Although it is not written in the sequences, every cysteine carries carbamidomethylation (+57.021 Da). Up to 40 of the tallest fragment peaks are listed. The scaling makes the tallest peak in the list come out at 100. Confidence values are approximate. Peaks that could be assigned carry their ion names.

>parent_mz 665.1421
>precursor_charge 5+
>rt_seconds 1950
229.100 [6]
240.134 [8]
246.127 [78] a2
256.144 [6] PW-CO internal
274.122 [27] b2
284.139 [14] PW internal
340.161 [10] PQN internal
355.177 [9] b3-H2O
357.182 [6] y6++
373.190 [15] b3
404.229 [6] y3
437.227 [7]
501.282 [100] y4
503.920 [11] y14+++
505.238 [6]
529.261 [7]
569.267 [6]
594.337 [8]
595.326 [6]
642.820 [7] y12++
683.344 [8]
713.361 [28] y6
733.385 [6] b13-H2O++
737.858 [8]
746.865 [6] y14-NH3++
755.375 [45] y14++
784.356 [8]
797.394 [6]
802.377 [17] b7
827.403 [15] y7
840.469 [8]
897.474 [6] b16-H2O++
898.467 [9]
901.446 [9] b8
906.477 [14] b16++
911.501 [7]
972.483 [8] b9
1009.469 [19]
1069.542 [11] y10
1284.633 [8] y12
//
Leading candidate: CLVEKGDVAFVKHQTVPQNTGGKNPDPWAK picked at isotope +1
Reliability: fairly high
Could also be: n/a
Calculated mass: 3319.6772 Da
Intensity explained: 79%
Cleavages seen: 12 of 29
Protein: Serotransferrin (TF, P02787)
Residues: 542-571
Species: Homo sapiens
Neutral mass: 3320.674 Da (M+1 peak)

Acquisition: organism=Homo sapiens. Sample conditions: strain: primary adipose-derived stem cells; medium: StemPro E8 serum- and albumin-free medium; time: 24 h preconditioning; method: nanoUPLC C18 reversed phase, Q Exactive Plus, positive mode, label-free. Digestion of the proteins employed trypsin. Fragmentation was done with HCD.